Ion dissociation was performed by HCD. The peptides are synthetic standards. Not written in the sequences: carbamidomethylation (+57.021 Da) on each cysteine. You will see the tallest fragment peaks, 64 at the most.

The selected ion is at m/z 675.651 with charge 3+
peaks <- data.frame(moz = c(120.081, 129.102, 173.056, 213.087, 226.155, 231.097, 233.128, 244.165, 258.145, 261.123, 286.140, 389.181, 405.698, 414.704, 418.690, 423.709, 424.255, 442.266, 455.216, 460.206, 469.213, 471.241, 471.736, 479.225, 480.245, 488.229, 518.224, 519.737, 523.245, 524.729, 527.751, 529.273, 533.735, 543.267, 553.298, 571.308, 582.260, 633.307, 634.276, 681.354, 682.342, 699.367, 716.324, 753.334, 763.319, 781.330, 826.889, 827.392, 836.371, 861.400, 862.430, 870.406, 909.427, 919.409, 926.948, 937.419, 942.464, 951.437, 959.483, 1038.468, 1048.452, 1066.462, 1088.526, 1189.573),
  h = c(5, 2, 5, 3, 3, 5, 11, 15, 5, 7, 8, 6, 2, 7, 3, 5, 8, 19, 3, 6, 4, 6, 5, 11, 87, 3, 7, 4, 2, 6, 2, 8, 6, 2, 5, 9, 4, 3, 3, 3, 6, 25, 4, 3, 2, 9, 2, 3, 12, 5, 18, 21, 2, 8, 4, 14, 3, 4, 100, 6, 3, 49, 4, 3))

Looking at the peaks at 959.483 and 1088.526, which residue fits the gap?
Measured gap 129.043 versus residue mass 129.043: a match to glutamate (E).

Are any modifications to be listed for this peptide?
No, none to report.

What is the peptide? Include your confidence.
#1 DGLSRFCTEPYQEPTPK	confident, 99%

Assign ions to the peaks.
{"120.08": "imm(F)", "129.10": "y1-H2O", "173.06": "b2", "213.09": "internal TE-H2O", "226.16": "y2-H2O", "231.10": "internal TE", "233.13": "internal PY-CO", "244.17": "y2", "258.15": "a3", "261.12": "internal PY", "286.14": "b3", "389.18": "internal PYQ", "418.69": "b7²⁺", "424.26": "y4-H2O", "442.27": "y4", "460.21": "b8-H2O²⁺", "469.21": "b8²⁺", "471.24": "y8-H2O²⁺", "471.74": "y8-NH3²⁺", "480.25": "y8²⁺", "518.22": "internal EPYQ", "524.73": "b9-H2O²⁺", "529.27": "b5", "533.74": "b9²⁺", "553.30": "y5-H2O", "571.31": "y5", "582.26": "b10²⁺", "681.35": "y6-H2O", "682.34": "y6-NH3", "699.37": "y6", "716.32": "internal PYQEPT", "826.89": "y13²⁺", "827.39": "y13²⁺+i", "836.37": "b7", "861.40": "y14-H2O²⁺", "862.43": "y7", "870.41": "y14²⁺", "909.43": "a8", "919.41": "b8-H2O", "926.95": "y15²⁺", "937.42": "b8", "942.46": "y8-NH3", "959.48": "y8", "1038.47": "a9", "1048.45": "b9-H2O", "1066.46": "b9", "1088.53": "y9", "1189.57": "y10"}

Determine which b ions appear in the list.
b2, b3, b5, b7, b8, b9 and b10.

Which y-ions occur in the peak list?
y2, y4, y5, y6, y7, y8, y9, y10, y13, y14 and y15.

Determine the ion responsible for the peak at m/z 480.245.
m/z: 480.245 | Ion: y8²⁺ | Description: the last 8 residues (PYQEPTPK), charge 2+